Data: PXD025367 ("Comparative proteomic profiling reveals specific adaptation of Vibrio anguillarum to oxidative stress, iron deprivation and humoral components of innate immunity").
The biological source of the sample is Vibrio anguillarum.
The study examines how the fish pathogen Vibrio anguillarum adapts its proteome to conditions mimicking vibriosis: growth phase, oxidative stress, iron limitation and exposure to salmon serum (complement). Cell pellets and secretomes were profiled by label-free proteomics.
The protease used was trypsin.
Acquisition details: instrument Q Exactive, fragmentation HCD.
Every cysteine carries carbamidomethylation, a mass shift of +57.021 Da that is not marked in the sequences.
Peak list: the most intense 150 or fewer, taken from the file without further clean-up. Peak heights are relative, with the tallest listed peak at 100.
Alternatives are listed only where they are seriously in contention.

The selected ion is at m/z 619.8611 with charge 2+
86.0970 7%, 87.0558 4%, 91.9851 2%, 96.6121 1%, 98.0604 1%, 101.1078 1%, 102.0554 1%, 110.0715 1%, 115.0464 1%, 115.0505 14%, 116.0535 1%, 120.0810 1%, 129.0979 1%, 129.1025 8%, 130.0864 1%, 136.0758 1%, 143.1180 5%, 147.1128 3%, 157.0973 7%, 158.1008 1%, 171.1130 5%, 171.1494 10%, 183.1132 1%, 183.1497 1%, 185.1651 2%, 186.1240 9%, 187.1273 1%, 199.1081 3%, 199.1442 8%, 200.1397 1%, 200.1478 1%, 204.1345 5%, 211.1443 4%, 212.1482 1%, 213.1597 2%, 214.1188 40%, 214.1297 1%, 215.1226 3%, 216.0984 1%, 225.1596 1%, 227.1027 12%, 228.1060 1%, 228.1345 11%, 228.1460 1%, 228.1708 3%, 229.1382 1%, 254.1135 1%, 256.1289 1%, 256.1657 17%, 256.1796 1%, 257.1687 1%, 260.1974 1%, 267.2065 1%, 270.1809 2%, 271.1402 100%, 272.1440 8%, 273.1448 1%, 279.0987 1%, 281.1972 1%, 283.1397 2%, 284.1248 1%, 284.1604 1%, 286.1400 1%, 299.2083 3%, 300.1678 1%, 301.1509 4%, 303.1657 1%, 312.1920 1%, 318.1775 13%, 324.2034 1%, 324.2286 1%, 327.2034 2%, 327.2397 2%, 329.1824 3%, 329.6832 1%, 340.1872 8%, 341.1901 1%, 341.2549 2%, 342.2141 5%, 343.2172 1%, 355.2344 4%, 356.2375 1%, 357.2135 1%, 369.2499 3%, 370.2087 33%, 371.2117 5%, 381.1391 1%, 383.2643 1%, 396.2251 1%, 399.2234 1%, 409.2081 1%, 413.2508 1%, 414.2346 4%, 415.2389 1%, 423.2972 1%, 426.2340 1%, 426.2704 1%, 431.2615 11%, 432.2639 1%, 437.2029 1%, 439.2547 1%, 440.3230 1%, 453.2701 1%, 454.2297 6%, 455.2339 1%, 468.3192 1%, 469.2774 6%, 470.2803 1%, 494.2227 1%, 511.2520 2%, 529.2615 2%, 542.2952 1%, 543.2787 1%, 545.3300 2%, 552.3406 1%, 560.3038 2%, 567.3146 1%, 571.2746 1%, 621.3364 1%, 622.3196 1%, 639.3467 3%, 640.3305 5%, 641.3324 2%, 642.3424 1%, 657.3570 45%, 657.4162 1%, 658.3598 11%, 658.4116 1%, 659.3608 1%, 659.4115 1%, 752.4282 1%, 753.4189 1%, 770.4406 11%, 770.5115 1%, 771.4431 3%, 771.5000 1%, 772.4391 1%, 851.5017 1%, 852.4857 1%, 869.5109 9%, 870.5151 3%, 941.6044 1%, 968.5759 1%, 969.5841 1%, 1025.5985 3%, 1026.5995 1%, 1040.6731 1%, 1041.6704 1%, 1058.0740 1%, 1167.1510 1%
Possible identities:
* (carb)-AVGVVIPELNGK | 90%
Mass error: +3.7 ppm; Explained intensity: 89%; Backbone bonds with an ion: 11 of 11; Neutral mass: 1237.708 Da
Annotated peaks: b3 271.14, y6 657.36, b2 214.12, b4 370.21, int(VGV) 256.17, b1 115.05, y3 318.18, int(PE) 227.10, y6 13C 658.36, int(LN) 228.13, y7 770.44, y4 431.26, int(VV-CO) 171.15, y8 869.51, a2 186.12, int(IPE) 340.19, b3 13C 272.14, y1-H2O 129.10, int(VV) 199.14, imm. L/I 86.10, int(VG) 157.10, b5 469.28, int(PELN) 454.23, a4 342.21, y2 204.13, y6-NH3 640.33, b4 13C 371.21, y3-NH3 301.15, a1 87.06, int(VGVV) 355.23, int(IP) 211.14, y4-NH3 414.23, y6-H2O 639.35, y7 13C 771.44, y1 147.11, y8 13C 870.52, y10 1025.60, int(PE-CO) 199.11, y6++ 329.18, int(GVVI) 369.25, b2 13C 215.12, int(VI-CO) 185.17, int(VI) 213.16, y6-NH3 13C 641.33, y5 560.30, int(PELNG) 511.25, int(VGV) 13C 257.17, y6 13C2 659.36, y4 13C 432.26, b5 13C 470.28, int(PE) 13C 228.11, y7-NH3 753.42, y1-NH3 130.09, y6++ 13C 329.68, y4-H2O 413.25, y7-H2O 752.43, y5-H2O 542.30, int(VIPE) 439.25, int(IPE) 13C 341.19, int(LN) 13C 229.14, int(VV) 13C 200.15, y10 13C 1026.60, int(IPEL) 453.27, int(PELN) 13C 455.23, a4 13C 343.22, y9 968.58, int(LN-CO) 200.14, y8-NH3 852.49, y3-H2O 300.17, int(IP-CO) 183.15, imm. K 101.11, b3 13C2 273.14, int(IP) 13C 212.15, y4-NH3 13C 415.24, int(VG) 13C 158.10, y5-NH3 543.28, int(VGVV) 13C 356.24, y8-H2O 851.50, imm. E 102.06, b1 13C 116.05, y9 13C 969.58, a2 13C 187.13